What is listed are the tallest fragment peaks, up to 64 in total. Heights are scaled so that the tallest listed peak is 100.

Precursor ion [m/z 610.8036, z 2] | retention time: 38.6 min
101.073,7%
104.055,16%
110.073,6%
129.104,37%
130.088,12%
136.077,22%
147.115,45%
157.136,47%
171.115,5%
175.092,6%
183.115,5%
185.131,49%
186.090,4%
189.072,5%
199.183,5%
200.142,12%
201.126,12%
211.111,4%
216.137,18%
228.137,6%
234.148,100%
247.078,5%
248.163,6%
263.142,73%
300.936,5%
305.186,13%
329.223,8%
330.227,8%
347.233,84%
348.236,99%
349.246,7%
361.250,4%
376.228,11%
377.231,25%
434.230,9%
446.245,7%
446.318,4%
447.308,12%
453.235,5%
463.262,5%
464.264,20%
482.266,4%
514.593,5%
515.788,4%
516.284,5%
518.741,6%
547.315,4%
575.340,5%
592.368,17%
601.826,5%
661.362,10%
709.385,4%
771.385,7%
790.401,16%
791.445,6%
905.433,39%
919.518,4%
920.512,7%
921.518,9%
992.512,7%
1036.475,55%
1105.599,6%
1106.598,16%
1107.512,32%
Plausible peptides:
1. IAMDENLEGTK, probability 0.99
Calculated monoisotopic mass: 1219.5755 Da
Mass error: +14.1 ppm
Backbone bonds with an ion: 10 of 10
Source protein: Pyruvate kinase (pyk, A0AB35G0F5)
Species: Leuconostoc gelidum
Neutral mass: 1219.593 Da
Marked peaks:
- immonium M, 104.055
- y1-H2O, 129.104
- y1-NH3, 130.088
- y1, 147.115
- a2, 157.136
- b2, 185.131
- y2, 248.163
- y3, 305.186
- y4, 434.230
- y9(2+), 518.741
- y5, 547.315
- y6, 661.362
- y7, 790.401
- y8, 905.433
- y9, 1036.475
- y10, 1107.512

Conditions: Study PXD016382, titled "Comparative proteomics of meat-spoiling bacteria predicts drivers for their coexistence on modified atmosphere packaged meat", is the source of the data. The sample: material: bacterial cells; medium: meat simulation medium; time: exponential growth phase. Proteins were proteolysed with trypsin. The instrument was Q Exactive HF-X, and the fragmentation method was HCD.